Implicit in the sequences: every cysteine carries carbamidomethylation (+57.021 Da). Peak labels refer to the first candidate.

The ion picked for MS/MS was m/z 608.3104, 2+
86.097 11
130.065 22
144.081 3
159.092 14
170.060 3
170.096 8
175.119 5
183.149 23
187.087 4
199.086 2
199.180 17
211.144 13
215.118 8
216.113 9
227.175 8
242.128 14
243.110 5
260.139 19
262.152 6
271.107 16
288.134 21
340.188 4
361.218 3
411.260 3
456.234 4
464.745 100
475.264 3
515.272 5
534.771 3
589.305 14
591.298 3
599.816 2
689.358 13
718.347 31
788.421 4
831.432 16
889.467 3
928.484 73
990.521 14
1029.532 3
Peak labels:
- y1, 175.12
- y2, 262.15
- y3, 361.22
- y4, 475.26
- y5, 589.31
- y6, 718.35
- y7, 831.43
- y8, 928.48
- y8++, 464.75
- y9, 1029.53
- y9++, 515.27
- b2, 288.13
- y8-NH3++, 456.23
- a2, 260.14
- int PL-CO, 183.15
- int PL, 211.14
- int PLE, 340.19
- L/I immonium, 86.10
- W immonium, 159.09
Proposed sequence: WTPLENNVSR - very high
Modifications: none; Chemical formula: C53H82N16O17; Theoretical neutral mass: 1214.6044 Da; Mass error: +1.5 ppm; Intensity explained: 70%; Bond coverage: 9 of 9; Protein's organism: Psylliodes chrysocephalus; Observed mass: 1214.606 Da

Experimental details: The sample comes from Psylliodes chrysocephalus. Sample details: material: whole body, adult females (pool of 4). Digestion: trypsin. Which instrument and fragmentation? Q Exactive and HCD.